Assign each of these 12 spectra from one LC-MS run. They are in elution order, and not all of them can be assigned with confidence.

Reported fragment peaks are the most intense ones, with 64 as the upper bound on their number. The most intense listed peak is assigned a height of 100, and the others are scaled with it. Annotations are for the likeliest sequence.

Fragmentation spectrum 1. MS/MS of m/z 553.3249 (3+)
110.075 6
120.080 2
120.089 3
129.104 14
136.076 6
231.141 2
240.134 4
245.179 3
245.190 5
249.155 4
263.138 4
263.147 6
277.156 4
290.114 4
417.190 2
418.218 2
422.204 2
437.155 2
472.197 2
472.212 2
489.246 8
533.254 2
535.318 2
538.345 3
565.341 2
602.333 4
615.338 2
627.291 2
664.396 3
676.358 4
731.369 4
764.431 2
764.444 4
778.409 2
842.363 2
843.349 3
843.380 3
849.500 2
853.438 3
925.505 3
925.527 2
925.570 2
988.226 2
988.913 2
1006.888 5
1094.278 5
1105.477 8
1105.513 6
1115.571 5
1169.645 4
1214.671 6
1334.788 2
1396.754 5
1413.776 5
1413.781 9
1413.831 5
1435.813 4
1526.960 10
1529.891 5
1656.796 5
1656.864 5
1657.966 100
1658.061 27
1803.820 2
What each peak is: 245.190 y2, 418.218 b4, 489.246 b5, 602.333 b6, 731.369 b7, 1214.671 b11, 1396.754 b13-NH3, 1413.781 b13, 1529.891 y14, 1657.966 precursor
Assignment: KAAM[+15.9949]ALEKKLNQALL (0.90)

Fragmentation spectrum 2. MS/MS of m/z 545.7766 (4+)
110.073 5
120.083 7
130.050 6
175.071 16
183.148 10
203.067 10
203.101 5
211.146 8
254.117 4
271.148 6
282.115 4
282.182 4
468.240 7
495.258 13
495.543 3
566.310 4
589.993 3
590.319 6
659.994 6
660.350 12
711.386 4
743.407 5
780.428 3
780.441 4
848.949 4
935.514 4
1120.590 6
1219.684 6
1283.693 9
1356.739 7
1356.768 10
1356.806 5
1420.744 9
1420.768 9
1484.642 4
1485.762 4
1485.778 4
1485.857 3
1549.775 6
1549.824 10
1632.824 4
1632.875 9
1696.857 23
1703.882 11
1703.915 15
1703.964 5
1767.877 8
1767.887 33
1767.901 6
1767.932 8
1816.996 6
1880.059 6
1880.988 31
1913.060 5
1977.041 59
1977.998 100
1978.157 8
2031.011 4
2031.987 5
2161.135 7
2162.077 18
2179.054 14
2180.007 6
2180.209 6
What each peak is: 110.073 immonium H, 120.083 immonium F, 175.071 a2, 203.067 b2, 203.101 y2, 282.182 internal-PLA, 468.240 y5, 659.994 b18³⁺, 780.441 y8, 848.949 y15²⁺, 1219.684 y12-CH4SO, 1283.693 y12, 1420.744 y13, 1549.775 y14, 1696.857 y15, 1767.901 y16, 1880.988 y17, 1977.998 b18
Assignment: DSPLAFEHVM[+15.9949]TRGVRPPAPS (0.99)

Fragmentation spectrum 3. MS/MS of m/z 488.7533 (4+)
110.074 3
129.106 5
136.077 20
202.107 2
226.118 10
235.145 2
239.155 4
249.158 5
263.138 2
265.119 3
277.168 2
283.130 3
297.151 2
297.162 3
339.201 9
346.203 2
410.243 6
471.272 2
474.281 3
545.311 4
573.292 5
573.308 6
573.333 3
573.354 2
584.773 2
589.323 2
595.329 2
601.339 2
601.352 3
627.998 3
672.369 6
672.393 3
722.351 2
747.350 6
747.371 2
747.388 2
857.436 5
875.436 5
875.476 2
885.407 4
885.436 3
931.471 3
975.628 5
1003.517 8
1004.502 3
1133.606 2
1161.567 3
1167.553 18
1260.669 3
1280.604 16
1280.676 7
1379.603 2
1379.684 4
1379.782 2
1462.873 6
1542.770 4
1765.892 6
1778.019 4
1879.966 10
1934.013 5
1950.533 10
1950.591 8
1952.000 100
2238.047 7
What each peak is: 110.074 immonium H, 136.077 immonium Y, 265.119 y2-H2O, 283.130 y2, 297.151 b3, 339.201 internal-PQL, 410.243 b4, 545.311 a5, 573.308 b5, 672.369 b6, 747.350 y6, 857.436 y7-H2O, 875.436 y7, 1004.502 y8, 1167.553 y9, 1379.684 y11, 1542.770 y12, 1765.892 y14-H2O, 1952.000 precursor
Assignment: APQLYVLYEKGRNHYT (0.99)

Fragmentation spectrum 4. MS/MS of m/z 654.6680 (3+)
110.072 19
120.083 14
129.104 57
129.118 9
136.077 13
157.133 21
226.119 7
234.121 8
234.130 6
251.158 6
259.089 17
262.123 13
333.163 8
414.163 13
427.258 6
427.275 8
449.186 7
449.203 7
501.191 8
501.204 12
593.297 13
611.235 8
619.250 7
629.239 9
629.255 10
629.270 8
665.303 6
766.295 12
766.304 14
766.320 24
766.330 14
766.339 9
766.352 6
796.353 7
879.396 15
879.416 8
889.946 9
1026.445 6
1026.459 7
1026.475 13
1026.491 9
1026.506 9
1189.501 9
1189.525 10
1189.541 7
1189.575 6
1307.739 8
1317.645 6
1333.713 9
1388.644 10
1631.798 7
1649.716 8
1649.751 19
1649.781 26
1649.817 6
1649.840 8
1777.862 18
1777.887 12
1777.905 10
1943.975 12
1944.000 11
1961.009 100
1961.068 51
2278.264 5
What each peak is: 110.072 immonium H, 120.083 immonium F, 136.077 immonium Y, 157.133 a2, 259.089 y2-H2O, 414.163 y3, 427.258 b4, 501.191 y4, 611.235 y5-H2O, 629.255 y5, 766.304 y6, 879.396 y7, 1026.459 y8, 1189.525 y9, 1317.645 y10, 1388.644 y11, 1649.781 y13, 1777.862 y14
Assignment: ALKNFAKYFLHQSHEE (0.99)

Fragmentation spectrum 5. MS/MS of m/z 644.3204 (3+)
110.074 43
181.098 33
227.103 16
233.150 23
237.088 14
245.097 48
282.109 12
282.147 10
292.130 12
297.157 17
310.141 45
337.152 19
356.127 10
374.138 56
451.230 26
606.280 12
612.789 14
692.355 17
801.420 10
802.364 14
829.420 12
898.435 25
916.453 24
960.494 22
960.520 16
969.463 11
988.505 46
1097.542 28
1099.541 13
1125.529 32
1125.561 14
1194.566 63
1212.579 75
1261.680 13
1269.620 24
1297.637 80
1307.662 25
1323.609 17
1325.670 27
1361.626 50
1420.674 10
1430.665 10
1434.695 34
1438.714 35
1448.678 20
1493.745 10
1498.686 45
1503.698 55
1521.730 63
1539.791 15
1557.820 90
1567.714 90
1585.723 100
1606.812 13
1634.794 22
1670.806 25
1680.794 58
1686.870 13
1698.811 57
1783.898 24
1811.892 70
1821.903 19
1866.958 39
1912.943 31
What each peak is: 110.074 immonium H, 181.098 b2-CH4SO, 227.103 internal-PE, 233.150 y2, 245.097 b2, 297.157 internal-PQA, 310.141 b3-CH4SO, 356.127 b3-H2O, 374.138 b3, 451.230 internal-PQAPG, 692.355 internal-PGRYFA, 1125.529 b10-H2O, 1261.680 y11, 1297.637 b12-CH4SO, 1361.626 b12, 1434.695 b13-CH4SO, 1498.686 b13, 1521.730 b14-CH4SO, 1539.791 y14-H2O, 1557.820 y14, 1567.714 b14-H2O, 1585.723 b14, 1670.806 a15, 1680.794 b15-H2O, 1686.870 y15, 1698.811 b15, 1783.898 y16, 1811.892 b16
Assignment: M[+15.9949]PEPQAPGRYFAHSILT (0.99)

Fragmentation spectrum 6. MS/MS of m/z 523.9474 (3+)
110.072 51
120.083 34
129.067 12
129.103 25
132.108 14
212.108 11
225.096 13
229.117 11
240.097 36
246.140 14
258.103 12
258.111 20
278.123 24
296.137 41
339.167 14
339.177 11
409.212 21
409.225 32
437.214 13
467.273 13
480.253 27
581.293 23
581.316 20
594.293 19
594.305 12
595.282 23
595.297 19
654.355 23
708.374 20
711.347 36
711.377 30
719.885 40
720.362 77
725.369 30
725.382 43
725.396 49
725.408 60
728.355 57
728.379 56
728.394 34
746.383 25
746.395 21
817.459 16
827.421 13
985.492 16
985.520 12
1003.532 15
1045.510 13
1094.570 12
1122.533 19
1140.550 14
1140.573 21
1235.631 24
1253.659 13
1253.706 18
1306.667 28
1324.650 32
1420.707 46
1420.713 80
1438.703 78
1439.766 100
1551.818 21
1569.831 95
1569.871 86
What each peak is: 110.072 immonium H, 120.083 immonium F, 229.117 y2-NH3, 240.097 b2-H2O, 246.140 y2, 258.111 b2, 278.123 internal-ASH-H2O, 296.137 internal-ASH, 339.167 b3-H2O, 581.293 b5-H2O, 654.355 y6, 708.374 y7-NH3, 719.885 b13²⁺, 725.396 y7, 728.379 b6-H2O, 746.383 b6, 985.520 b9-H2O, 1003.532 b9, 1140.573 b10, 1235.631 b11-H2O, 1253.659 b11, 1306.667 b12-H2O, 1420.713 b13-H2O, 1569.831 precursor
Assignment: EQVKNFVASHIANI (0.99)

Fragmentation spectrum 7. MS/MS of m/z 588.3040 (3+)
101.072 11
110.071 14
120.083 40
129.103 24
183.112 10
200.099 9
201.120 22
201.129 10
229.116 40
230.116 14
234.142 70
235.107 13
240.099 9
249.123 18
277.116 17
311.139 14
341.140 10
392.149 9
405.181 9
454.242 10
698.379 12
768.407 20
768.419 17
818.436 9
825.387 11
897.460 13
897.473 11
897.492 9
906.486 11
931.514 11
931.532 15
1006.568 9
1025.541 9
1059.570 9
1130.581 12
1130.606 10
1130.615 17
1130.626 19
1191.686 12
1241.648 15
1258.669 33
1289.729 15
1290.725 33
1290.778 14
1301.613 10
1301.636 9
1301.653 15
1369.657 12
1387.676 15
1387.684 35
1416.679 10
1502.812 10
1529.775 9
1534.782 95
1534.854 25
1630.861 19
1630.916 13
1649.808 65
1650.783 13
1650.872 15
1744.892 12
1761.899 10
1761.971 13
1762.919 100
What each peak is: 101.072 immonium Q, 120.083 immonium F, 129.103 y1-H2O, 201.120 a2, 229.116 b2, 234.142 y2, 818.436 y7, 931.514 y8, 1059.570 y9, 1130.615 y10, 1241.648 y11-NH3, 1258.669 y11, 1529.775 b13, 1534.782 y13, 1649.808 y14
Assignment: LDFEQAQLERIADSK (0.99)

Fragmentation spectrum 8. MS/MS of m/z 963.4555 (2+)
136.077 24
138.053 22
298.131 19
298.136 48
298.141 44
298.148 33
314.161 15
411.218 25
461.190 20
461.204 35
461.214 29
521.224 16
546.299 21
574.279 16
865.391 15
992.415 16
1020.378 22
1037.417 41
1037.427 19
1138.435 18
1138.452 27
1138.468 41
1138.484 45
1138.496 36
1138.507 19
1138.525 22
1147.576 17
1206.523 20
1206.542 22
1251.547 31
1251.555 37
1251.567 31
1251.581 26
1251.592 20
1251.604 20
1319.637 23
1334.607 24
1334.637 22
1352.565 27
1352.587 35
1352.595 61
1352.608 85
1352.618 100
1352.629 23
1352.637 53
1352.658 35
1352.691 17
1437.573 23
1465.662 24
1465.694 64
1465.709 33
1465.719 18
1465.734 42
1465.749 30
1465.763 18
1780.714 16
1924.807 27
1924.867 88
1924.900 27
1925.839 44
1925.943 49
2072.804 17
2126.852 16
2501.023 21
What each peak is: no ion series assigned
Assignment: unknown

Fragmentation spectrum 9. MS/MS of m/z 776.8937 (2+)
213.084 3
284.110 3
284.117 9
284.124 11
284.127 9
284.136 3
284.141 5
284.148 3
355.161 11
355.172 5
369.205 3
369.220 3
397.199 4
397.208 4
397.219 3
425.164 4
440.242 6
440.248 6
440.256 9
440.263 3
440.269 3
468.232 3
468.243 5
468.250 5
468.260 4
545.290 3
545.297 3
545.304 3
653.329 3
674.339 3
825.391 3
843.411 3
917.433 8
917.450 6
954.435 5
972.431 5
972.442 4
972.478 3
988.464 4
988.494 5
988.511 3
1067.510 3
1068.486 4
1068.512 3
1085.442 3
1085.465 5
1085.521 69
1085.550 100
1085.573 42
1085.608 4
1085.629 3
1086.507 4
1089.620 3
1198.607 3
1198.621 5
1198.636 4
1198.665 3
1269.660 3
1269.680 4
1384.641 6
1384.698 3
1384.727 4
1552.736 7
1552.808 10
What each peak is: 284.124 b3, 355.161 b4, 397.208 internal-PDAL, 440.248 a5, 468.243 b5, 545.304 y4, 674.339 y5, 843.411 y6-NH3, 917.450 y7, 988.494 y8, 1067.510 y9-H2O, 1068.512 y9-NH3, 1085.550 y9, 1198.621 y10, 1269.660 y11, 1384.698 y12
Assignment: APDALPAGWEQREL (0.99)

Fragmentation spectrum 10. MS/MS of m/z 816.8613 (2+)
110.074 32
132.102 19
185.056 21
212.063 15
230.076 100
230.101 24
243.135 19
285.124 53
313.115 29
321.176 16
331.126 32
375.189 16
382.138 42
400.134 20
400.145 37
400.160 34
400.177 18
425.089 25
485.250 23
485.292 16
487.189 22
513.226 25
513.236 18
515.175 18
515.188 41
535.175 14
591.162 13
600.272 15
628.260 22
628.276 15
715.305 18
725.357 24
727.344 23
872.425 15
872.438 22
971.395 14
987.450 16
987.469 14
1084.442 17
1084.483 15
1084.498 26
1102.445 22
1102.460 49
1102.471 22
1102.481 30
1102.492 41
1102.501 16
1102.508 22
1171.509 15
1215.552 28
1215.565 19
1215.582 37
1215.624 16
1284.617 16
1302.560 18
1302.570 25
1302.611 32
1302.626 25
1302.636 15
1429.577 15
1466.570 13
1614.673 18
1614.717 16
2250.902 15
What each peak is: 110.074 immonium H, 132.102 y1, 212.063 b2-H2O, 230.076 b2, 243.135 y2-H2O, 313.115 b3-H2O, 331.126 b3, 375.189 y4, 400.145 b4-H2O, 400.160 internal-DFH, 513.226 b5-H2O, 515.188 internal-DDFH, 628.260 b6-H2O, 725.357 y7, 872.425 y8, 987.450 y9, 1084.483 y10-H2O, 1102.481 y10, 1215.565 y11, 1302.611 y12
Assignment: DNTSLDDFHVNGGEL (0.99)

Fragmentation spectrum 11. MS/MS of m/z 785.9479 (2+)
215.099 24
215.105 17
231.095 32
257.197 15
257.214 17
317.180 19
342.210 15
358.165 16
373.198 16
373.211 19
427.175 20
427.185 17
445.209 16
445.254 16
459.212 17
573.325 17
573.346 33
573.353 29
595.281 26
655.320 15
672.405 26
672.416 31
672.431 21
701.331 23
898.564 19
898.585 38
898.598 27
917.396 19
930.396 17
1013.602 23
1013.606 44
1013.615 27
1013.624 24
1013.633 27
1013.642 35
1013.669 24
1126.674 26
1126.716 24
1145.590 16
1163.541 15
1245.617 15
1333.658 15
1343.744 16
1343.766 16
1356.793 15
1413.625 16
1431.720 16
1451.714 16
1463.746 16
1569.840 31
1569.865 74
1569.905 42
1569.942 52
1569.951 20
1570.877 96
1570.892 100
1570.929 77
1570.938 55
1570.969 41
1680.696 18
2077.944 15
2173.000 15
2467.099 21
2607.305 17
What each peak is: 215.105 b2, 427.185 b4-H2O, 445.254 y4, 573.346 y5, 672.416 y6, 898.585 y8, 1013.606 y9, 1126.674 y10, 1356.793 y12, 1570.877 precursor
Assignment: DVTEIDILVKNRGV (0.90)

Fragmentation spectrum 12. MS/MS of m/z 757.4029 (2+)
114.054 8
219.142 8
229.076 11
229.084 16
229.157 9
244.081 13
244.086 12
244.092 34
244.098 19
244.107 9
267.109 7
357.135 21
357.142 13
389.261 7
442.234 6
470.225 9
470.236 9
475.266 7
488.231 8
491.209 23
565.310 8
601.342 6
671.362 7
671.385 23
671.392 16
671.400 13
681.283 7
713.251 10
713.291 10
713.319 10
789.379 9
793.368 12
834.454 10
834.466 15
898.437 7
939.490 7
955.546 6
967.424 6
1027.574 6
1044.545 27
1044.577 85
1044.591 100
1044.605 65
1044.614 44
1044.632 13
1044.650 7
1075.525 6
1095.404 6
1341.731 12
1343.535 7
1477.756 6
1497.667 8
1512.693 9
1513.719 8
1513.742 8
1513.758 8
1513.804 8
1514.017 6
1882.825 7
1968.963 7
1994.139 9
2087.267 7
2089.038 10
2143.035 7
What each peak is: 114.054 b1, 229.084 b2, 357.142 b3, 442.234 a4, 470.225 b4, 475.266 y5, 671.385 y7, 834.454 y8, 1027.574 y10-NH3, 1044.577 y10, 1513.804 precursor
Assignment: [+42.0106]-ADQIPLYPVRSAAA (0.99)

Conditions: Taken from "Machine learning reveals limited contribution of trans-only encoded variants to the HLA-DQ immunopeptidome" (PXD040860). Origin (species): Homo sapiens. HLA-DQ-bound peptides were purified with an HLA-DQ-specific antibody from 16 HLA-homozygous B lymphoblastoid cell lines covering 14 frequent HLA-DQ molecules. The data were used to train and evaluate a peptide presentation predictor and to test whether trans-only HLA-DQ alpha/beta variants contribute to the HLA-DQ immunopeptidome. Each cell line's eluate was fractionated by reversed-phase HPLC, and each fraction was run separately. Recorded for this sample: run type: fraction series; strain: IHW09072; material: HLA-homozygous B lymphoblastoid cells; medium: RPMI with 15% fetal bovine serum and sodium pyruvate; extract: HLA-DQ-bound peptides (SPVL3 antibody affinity eluate); fraction: RP-HPLC fraction 22. Digestion: none; peptides measured without protease treatment. The instrument in this experiment was TripleTOF 5600.